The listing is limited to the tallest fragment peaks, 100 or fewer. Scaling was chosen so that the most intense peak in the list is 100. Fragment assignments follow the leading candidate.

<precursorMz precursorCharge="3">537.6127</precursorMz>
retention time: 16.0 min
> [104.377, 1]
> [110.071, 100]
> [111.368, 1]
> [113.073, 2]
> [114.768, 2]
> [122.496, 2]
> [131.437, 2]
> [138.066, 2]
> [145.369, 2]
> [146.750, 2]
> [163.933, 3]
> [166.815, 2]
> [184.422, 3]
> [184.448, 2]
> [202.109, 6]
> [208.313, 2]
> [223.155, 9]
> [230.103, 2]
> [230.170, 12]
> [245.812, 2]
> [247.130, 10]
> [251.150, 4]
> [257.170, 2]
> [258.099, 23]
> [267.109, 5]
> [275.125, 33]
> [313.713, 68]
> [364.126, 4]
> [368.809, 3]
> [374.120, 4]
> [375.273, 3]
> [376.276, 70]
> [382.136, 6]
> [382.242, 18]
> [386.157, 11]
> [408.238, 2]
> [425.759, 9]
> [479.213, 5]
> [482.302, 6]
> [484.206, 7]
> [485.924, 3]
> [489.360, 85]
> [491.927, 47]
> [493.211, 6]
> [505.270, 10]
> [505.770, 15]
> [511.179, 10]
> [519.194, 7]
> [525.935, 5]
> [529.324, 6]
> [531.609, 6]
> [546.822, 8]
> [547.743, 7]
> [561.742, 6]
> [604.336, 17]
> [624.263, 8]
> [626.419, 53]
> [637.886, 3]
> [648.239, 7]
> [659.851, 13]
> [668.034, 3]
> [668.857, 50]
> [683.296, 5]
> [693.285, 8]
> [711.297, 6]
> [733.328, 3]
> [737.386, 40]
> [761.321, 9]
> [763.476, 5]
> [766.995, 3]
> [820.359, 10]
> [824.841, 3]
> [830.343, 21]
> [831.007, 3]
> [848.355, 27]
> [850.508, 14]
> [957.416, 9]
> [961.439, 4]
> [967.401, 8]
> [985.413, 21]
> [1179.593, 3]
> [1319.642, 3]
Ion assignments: 376.276 y1 +K[+229.1629], 489.360 y2 +I, 626.419 y3 +H, 313.713 y3++, 763.476 y4 +H, 382.242 y4++, 850.508 y5 +S, 425.759 y5++, 482.302 y6++ +I, 546.822 y7++ +E, 604.336 y8++ +D, 668.857 y9++ +E, 737.386 y10++ +H, 491.927 y10+++, 275.125 b2 +HH, 138.066 b2++, 519.194 b4 +ED, 648.239 b5 +E, 761.321 b6 +I, 848.355 b7 +S, 985.413 b8 +H, 493.211 b8++, 561.742 b9++ +H, 659.851 y9-H2O++, 386.157 b3-H2O, 830.343 b7-H2O, 967.401 b8-H2O, 484.206 b8-H2O++, 247.130 a2, 733.328 a6, 820.359 a7, 957.416 a8, 531.609 prec-H2O+++, 223.155 internal HI-CO, 251.150 internal HI, 267.109 internal HE, 364.126 internal HED-H2O, 374.120 internal EDE, 382.136 internal HED, 511.179 internal HEDE, 110.071 immonium H, 230.170 whole tag
Best match: HHEDEISHHIK[+229.1629]
P(correct): 0.99
Formula: C67[13C]4H108N21[15N]O21
Precursor mass error: -0.1 ppm
Share of listed intensity explained: 83%
Backbone bonds with an ion: 10 of 10
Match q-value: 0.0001

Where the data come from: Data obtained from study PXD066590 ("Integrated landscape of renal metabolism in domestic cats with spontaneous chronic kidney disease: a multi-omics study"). The sample comes from Felis catus. Recorded for this sample: material: kidney medulla. Protease for the digest: trypsin. What were the spectra measured on? Orbitrap Fusion Lumos.